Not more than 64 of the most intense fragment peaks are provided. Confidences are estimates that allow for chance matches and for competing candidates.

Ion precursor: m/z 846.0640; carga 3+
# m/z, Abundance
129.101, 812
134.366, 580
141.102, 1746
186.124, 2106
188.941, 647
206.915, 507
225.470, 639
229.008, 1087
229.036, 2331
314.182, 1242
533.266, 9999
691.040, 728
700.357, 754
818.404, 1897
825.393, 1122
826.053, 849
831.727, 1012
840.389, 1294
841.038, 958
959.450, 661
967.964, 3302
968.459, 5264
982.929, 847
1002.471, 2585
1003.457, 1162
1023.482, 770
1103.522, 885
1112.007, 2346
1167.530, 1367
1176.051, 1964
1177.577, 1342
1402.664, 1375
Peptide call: K(cam)QC(cam)QPSDTVC(cam)ASVRITDPSSSR
Confidence in the match: less likely, 30%
Runners-up: (cam)-KQC(cam)QPSDTVC(cam)ASVRITDPSSSR, less likely, 10%
These differ only in where the modification sits.
Labelled peaks (top candidate): 533.266 is y5, 818.404 is y15^2, 967.964 is y18^2, 1112.007 is y20^2, 314.182 is b2, 1002.471 is b17^2, 959.450 is y18-NH3^2, 1023.482 is y19-NH3^2, 1167.530 is y21-NH3^2, 840.389 is prec-NH3^3, 968.459 is y18^2 iso1

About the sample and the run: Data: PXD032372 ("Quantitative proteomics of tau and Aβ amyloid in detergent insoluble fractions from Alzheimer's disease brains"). The sample analysed here came from Homo sapiens. Enzymatic digestion was performed using Lys-N. Precursors were fragmented using HCD; instrument: Orbitrap Eclipse.